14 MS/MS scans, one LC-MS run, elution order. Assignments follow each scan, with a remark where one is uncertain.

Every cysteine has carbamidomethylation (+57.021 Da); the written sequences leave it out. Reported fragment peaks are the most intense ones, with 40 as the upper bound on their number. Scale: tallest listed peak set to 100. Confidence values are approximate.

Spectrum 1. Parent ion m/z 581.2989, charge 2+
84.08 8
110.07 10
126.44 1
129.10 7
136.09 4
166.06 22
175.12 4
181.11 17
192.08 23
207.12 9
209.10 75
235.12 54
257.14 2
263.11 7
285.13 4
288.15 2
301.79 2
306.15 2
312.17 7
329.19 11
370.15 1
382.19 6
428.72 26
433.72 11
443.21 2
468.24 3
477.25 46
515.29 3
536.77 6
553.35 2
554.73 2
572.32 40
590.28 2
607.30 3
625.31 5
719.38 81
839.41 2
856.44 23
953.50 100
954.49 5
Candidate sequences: {"AHPHFGSVPGR": "99%"}
Explained intensity: 85%
Cleavages seen: 7 of 10
Taxon: Sordaria macrospora
Measured neutral mass: 1160.583 Da
Explained peaks: 175.12 y1, 329.19 y3, 515.29 y5, 572.32 y6, 719.38 y7, 856.44 y8, 428.72 y8^2, 953.50 y9, 477.25 y9^2, 209.10 b2, 306.15 b3, 443.21 b4, 590.28 b5, 312.17 y3-NH3, 468.24 y9-H2O^2, 536.77 y10-H2O^2, 288.15 b3-H2O, 181.11 a2, 207.12 int(HP-CO), 235.12 int(HP), 257.14 int(HF-CO), 285.13 int(HF), 382.19 int(PHF), 625.31 int(PHFGSV), 110.07 imm H

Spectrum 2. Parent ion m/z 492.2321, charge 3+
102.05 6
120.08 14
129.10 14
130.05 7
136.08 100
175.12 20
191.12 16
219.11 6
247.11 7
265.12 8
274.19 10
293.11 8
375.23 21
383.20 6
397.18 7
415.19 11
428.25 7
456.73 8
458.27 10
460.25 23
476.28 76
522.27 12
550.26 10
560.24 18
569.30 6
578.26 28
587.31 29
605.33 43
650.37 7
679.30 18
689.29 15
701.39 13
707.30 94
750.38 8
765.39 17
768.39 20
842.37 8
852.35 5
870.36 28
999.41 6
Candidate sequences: {"EREYEYETTVR": "99%"}
Explained intensity: 78%
Cleavages seen: 8 of 10
Taxon: Sordaria macrospora
Measured neutral mass: 1473.674 Da
Explained peaks: 175.12 y1, 274.19 y2, 375.23 y3, 476.28 y4, 605.33 y5, 768.39 y6, 415.19 b3, 578.26 b4, 707.30 b5, 870.36 b6, 999.41 b7, 458.27 y4-H2O, 587.31 y5-H2O, 750.38 y6-H2O, 397.18 b3-H2O, 560.24 b4-H2O, 689.29 b5-H2O, 852.35 b6-H2O, 550.26 a4, 679.30 a5, 842.37 a6, 265.12 int(EY-CO), 293.11 int(EY), 136.08 imm Y

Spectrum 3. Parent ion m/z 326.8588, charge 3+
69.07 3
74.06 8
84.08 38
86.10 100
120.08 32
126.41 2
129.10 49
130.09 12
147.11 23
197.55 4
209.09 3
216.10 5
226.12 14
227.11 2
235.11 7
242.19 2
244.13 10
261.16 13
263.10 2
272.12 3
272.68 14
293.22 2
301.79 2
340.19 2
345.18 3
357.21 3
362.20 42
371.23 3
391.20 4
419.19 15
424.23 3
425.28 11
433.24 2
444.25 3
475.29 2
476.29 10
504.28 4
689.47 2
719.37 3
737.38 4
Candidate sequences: {"IKDFLTNK": "99%"}
Explained intensity: 82%
Cleavages seen: 7 of 7
Taxon: Sordaria macrospora
Measured neutral mass: 977.555 Da
Explained peaks: 147.11 y1, 74.06 y1^2, 261.16 y2, 362.20 y3, 475.29 y4, 737.38 y6, 433.24 y7^2, 242.19 b2, 357.21 b3, 504.28 b4, 129.10 y1-H2O, 130.09 y1-NH3, 244.13 y2-NH3, 345.18 y3-NH3, 719.37 y6-H2O, 424.23 y7-H2O^2, 340.19 b3-NH3, 476.29 a4, 216.10 int(TN), 235.11 int(DF-CO), 263.10 int(DF), 391.20 int(KDF), 84.08 imm K-NH3, 86.10 imm L/I, 120.08 imm F

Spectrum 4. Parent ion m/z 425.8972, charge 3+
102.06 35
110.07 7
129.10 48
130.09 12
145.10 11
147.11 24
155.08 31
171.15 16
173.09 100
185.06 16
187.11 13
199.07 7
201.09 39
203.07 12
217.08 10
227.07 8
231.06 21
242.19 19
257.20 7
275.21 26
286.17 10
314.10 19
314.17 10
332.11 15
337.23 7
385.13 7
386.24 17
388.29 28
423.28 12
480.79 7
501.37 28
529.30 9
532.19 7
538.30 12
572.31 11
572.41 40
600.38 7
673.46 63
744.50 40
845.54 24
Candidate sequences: {"AEDDTATAILKK": "99%"}
Explained intensity: 81%
Cleavages seen: 10 of 11
Taxon: Sordaria macrospora
Measured neutral mass: 1274.670 Da
Explained peaks: 147.11 y1, 275.21 y2, 388.29 y3, 501.37 y4, 572.41 y5, 673.46 y6, 337.23 y6^2, 744.50 y7, 845.54 y8, 423.28 y8^2, 480.79 y9^2, 538.30 y10^2, 201.09 b2, 532.19 b5, 129.10 y1-H2O, 130.09 y1-NH3, 257.20 y2-H2O, 529.30 y10-H2O^2, 173.09 a2, 199.07 int(DT-H2O), 203.07 int(DD-CO), 217.08 int(DT), 231.06 int(DD), 242.19 int(LK), 286.17 int(TAI), 314.10 int(DDT-H2O), 332.11 int(DDT), 102.06 imm E

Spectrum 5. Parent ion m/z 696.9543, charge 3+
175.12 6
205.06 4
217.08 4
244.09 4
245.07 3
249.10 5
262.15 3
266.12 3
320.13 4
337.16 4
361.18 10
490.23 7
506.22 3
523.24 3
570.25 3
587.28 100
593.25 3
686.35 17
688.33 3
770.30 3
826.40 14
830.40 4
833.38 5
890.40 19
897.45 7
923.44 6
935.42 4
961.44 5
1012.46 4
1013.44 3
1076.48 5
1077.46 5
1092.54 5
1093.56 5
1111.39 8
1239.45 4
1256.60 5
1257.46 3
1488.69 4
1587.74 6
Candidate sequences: {"QHAWSCNEDAGM(+15.99)VPEGER": "99%"}
Explained intensity: 79%
Cleavages seen: 12 of 17
Taxon: Sordaria macrospora
Measured neutral mass: 2087.841 Da
Explained peaks: 175.12 y1, 361.18 y3, 490.23 y4, 587.28 y5, 686.35 y6, 833.38 y7, 890.40 y8, 961.44 y9, 266.12 b2, 337.16 b3, 523.24 b4, 770.30 b6, 570.25 y5-NH3, 826.40 y8-CH4SO, 897.45 y9-CH4SO, 249.10 b2-NH3, 320.13 b3-NH3, 506.22 b4-NH3, 593.25 b5-NH3, 1111.39 b9-NH3, 1239.45 b11-NH3, 205.06 int(GM(+15.99)), 217.08 int(ED-CO), 244.09 int(NE), 245.07 int(ED)

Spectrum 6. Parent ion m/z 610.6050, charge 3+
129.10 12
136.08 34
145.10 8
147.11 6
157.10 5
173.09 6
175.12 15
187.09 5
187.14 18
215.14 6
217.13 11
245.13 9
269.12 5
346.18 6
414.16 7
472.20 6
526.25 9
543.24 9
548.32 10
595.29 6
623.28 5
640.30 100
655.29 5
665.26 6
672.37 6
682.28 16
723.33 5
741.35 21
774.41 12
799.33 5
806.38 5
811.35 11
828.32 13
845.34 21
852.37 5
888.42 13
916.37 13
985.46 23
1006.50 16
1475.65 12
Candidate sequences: {"SPDNPNGYPFTPACHR": "99%"}
Explained intensity: 66%
Cleavages seen: 9 of 15
Taxon: Sordaria macrospora
Measured neutral mass: 1828.793 Da
Explained peaks: 175.12 y1, 472.20 y3, 543.24 y4, 640.30 y5, 741.35 y6, 888.42 y7, 985.46 y8, 414.16 b4, 682.28 b7, 845.34 b8, 623.28 y5-NH3, 723.33 y6-H2O, 665.26 b7-NH3, 828.32 b8-NH3, 157.10 a2, 217.13 int(PF-CO), 245.13 int(PF), 269.12 int(PNG), 346.18 int(PFT), 136.08 imm Y

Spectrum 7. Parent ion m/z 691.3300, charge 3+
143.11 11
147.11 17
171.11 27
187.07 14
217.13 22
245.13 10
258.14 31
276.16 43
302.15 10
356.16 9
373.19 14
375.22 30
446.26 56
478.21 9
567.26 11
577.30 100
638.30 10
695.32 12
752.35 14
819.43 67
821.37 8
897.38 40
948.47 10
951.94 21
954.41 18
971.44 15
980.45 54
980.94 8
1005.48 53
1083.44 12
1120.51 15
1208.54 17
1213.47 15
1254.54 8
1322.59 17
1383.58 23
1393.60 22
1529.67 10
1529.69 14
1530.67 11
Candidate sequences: {"LGPFQHANSDGEEIMAVEK": "99%"}
Explained intensity: 60%
Cleavages seen: 11 of 18
Taxon: Sordaria macrospora
Measured neutral mass: 2070.968 Da
Explained peaks: 147.11 y1, 276.16 y2, 375.22 y3, 446.26 y4, 577.30 y5, 819.43 y7, 948.47 y8, 1005.48 y9, 1120.51 y10, 1529.69 y14, 171.11 b2, 258.14 y2-H2O, 971.44 y18-NH3^2, 187.07 int(GE), 217.13 int(PF-CO), 245.13 int(PF), 302.15 int(GPF), 373.19 int(PFQ)

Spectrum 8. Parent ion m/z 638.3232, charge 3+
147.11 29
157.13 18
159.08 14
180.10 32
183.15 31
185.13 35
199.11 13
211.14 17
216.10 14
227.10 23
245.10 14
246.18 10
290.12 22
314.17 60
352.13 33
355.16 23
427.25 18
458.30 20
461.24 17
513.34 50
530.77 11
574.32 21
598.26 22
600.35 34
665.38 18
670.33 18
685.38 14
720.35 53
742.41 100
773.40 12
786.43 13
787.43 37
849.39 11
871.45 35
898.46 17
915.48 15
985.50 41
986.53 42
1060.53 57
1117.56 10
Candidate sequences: {"LAELFPEQNEGGDGPIVK": "90%"}
Explained intensity: 53%
Cleavages seen: 11 of 17
Taxon: Sordaria macrospora
Measured neutral mass: 1911.948 Da
Explained peaks: 147.11 y1, 246.18 y2, 513.34 y5, 685.38 y7, 742.41 y8, 871.45 y9, 985.50 y10, 670.33 y13^2, 185.13 b2, 314.17 b3, 427.25 b4, 574.32 b5, 157.13 a2, 183.15 int(PI-CO), 199.11 int(PE-CO), 211.14 int(PI), 227.10 int(PE), 355.16 int(PEQ), 461.24 int(AELF)

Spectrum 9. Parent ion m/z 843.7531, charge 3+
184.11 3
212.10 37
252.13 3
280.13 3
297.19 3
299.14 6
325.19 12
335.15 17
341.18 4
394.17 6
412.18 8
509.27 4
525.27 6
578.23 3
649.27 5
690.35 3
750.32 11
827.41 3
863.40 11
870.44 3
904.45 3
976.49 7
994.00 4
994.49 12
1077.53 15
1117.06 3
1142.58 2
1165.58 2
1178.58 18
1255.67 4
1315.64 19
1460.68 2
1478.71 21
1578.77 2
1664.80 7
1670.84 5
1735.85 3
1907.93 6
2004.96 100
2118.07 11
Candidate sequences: {"(+42.01)-ASPNLPTAASVYHTTLLTAQDCR": "99%"}
Explained intensity: 84%
Cleavages seen: 15 of 22
Taxon: Sordaria macrospora
Measured neutral mass: 2528.237 Da
Explained peaks: 335.15 y2, 578.23 y4, 649.27 y5, 750.32 y6, 863.40 y7, 976.49 y8, 1077.53 y9, 1178.58 y10, 1315.64 y11, 1478.71 y12, 1664.80 y14, 1735.85 y15, 1907.93 y17, 2004.96 y18, 2118.07 y19, 525.27 b5, 1460.68 y12-H2O, 280.13 b3-H2O, 394.17 b4-H2O, 184.11 int(PN-CO), 212.10 int(PN), 299.14 int(SPN), 325.19 int(PNL), 341.18 int(PTAA)

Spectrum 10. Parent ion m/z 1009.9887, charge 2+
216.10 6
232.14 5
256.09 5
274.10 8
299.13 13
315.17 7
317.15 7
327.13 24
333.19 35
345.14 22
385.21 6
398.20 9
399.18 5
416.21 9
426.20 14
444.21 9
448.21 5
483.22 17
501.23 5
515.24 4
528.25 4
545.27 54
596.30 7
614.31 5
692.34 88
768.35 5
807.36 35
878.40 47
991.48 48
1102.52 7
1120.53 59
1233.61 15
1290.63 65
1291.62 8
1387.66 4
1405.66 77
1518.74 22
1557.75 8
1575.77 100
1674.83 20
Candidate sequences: {"ESGAVGLDGLELADFPDTGR": "99%"}
Explained intensity: 95%
Cleavages seen: 16 of 19
Taxon: Sordaria macrospora
Measured neutral mass: 2017.963 Da
Explained peaks: 232.14 y2, 333.19 y3, 448.21 y4, 545.27 y5, 692.34 y6, 807.36 y7, 878.40 y8, 991.48 y9, 1120.53 y10, 1233.61 y11, 1290.63 y12, 1405.66 y13, 1518.74 y14, 1575.77 y15, 1674.83 y16, 274.10 b3, 345.14 b4, 444.21 b5, 501.23 b6, 614.31 b7, 1102.52 y10-H2O, 1387.66 y13-H2O, 1557.75 y15-H2O, 256.09 b3-H2O, 327.13 b4-H2O, 426.20 b5-H2O, 483.22 b6-H2O, 596.30 b7-H2O, 768.35 b9-H2O, 317.15 a4, 416.21 a5, 216.10 int(SGA), 315.17 int(SGAV), 385.21 int(VGLD)

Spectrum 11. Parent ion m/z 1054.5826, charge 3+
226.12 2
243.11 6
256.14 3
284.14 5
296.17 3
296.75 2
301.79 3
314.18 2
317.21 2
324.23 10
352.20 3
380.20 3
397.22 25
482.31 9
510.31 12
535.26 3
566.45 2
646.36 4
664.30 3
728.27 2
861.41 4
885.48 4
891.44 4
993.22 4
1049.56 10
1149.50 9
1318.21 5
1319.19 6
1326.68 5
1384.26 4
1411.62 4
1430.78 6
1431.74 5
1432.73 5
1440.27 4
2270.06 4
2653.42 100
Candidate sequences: {"WPLLPLAQHVFTLTNPYATRPAQQTAVK": "60%"}
Measured neutral mass: 3160.726 Da
Explained peaks: 317.21 y3, 1430.78 y13, 284.14 b2, 397.22 b3, 510.31 b4, 1318.21 y24-NH3^2, 256.14 a2, 482.31 a4, 324.23 int(PLL)

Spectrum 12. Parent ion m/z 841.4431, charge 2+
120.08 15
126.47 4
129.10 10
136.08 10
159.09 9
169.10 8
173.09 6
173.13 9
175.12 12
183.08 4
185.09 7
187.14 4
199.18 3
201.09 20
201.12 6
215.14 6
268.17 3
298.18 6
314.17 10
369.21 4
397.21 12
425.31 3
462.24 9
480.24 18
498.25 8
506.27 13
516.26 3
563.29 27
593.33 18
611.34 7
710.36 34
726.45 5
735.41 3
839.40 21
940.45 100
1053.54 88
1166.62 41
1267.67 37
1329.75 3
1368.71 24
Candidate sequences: {"EALTTLITEFGPYAR": "99%"}
Explained intensity: 79%
Cleavages seen: 11 of 14
Taxon: Sordaria macrospora
Measured neutral mass: 1680.872 Da
Explained peaks: 175.12 y1, 506.27 y4, 563.29 y5, 710.36 y6, 839.40 y7, 940.45 y8, 1053.54 y9, 1166.62 y10, 1267.67 y11, 1368.71 y12, 201.09 b2, 314.17 b3, 183.08 b2-H2O, 397.21 b4-H2O, 498.25 b5-H2O, 611.34 b6-H2O, 173.09 a2, 187.14 int(LT-CO), 215.14 int(LT), 120.08 imm F, 136.08 imm Y

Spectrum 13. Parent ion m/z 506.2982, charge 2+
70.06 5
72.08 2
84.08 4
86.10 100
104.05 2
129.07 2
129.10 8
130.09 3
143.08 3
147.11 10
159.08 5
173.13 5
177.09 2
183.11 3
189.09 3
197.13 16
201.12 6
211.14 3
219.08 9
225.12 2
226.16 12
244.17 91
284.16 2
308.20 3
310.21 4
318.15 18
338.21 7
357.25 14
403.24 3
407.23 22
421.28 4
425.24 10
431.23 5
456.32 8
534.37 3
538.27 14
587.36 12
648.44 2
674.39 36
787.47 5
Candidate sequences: {"(-17.03)-QIISMVIPK": "99%"}
Explained intensity: 93%
Cleavages seen: 7 of 8
Taxon: Sordaria macrospora
Measured neutral mass: 1010.582 Da
Explained peaks: 147.11 y1, 244.17 y2, 357.25 y3, 456.32 y4, 587.36 y5, 674.39 y6, 787.47 y7, 225.12 b2, 338.21 b3, 425.24 b4, 129.10 y1-H2O, 130.09 y1-NH3, 226.16 y2-H2O, 407.23 b4-H2O, 538.27 b5-H2O, 197.13 a2, 310.21 a3, 173.13 int(IS-CO), 183.11 int(IS-H2O), 201.12 int(IS), 211.14 int(IP), 219.08 int(SM), 318.15 int(SMV), 431.23 int(ISMV), 70.06 imm P, 72.08 imm V, 84.08 imm K-NH3, 86.10 imm L/I, 104.05 imm M

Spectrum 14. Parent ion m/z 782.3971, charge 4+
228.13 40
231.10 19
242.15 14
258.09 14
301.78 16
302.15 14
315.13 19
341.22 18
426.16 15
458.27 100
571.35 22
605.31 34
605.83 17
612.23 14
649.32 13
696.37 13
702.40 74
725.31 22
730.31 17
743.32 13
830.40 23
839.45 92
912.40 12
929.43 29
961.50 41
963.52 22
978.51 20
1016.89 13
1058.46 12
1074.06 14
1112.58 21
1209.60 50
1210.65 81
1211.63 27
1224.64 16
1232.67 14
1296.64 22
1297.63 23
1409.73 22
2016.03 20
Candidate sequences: {"EGEQGELSVFATEVQLLSPCLHMLPSVR": "90%"}
Explained intensity: 60%
Cleavages seen: 10 of 27
Taxon: Sordaria macrospora
Measured neutral mass: 3125.559 Da
Explained peaks: 458.27 y4, 571.35 y5, 702.40 y6, 839.45 y7, 1112.58 y9, 1209.60 y10, 605.31 y10^2, 1296.64 y11, 1409.73 y12, 743.32 b7, 929.43 b9, 696.37 y12-H2O^2, 426.16 b4-H2O, 612.23 b6-H2O, 725.31 b7-H2O, 912.40 b9-NH3, 1058.46 b10-H2O, 231.10 int(TE), 242.15 int(QL), 258.09 int(PC), 315.13 int(GEQ), 341.22 int(VQL)

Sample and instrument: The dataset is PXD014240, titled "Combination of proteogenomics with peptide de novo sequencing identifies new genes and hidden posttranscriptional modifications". The sample under study is from Sordaria macrospora. Proteogenomics study refining the genome annotation of the model fungus Sordaria macrospora by combining database searches, six-frame translation and de novo peptide sequencing. Wild-type mycelium was grown in different media (BMM, CM, SWG) and for different times (2 to 7 days) to cover developmental and physiological states, including detection of A-to-I RNA editing events. Peptides were produced with trypsin as the protease.